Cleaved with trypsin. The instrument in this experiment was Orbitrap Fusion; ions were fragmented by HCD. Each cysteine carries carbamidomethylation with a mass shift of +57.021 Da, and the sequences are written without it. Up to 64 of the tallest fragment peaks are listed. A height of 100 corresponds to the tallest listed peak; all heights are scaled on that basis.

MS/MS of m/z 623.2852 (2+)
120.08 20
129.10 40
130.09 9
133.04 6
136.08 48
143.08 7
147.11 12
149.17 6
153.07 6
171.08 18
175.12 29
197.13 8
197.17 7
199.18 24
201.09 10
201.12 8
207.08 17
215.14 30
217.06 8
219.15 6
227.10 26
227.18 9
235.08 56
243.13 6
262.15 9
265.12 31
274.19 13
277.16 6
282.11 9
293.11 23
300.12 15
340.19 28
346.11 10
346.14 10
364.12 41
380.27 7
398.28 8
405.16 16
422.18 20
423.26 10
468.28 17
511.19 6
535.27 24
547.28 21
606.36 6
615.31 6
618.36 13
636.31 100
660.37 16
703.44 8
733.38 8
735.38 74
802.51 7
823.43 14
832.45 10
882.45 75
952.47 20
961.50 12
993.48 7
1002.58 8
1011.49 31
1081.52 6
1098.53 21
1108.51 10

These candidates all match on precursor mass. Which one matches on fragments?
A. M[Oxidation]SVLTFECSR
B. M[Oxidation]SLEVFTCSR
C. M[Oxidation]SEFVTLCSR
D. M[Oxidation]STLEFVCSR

Select C (M[Oxidation]SEFVTLCSR). Tally of matched b and y ions: 6 for A, 6 for B, 12 for C and 6 for D.

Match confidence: 99%
Fragment annotation: 120.08 -> immonium F | 133.04 -> immonium C(cam) | 171.08 -> b2-CH4SO | 175.12 -> y1 | 197.13 -> internal TL-H2O | 201.12 -> internal VT | 207.08 -> a2 | 215.14 -> internal TL | 217.06 -> b2-H2O | 235.08 -> b2 | 262.15 -> y2 | 300.12 -> b3-CH4SO | 346.11 -> b3-H2O | 364.12 -> b3 | 405.16 -> y3-NH3 | 422.18 -> y3 | 511.19 -> b4 | 535.27 -> y4 | 636.31 -> y5 | 735.38 -> y6 | 882.45 -> y7 | 993.48 -> y8-H2O | 1011.49 -> y8 | 1098.53 -> y9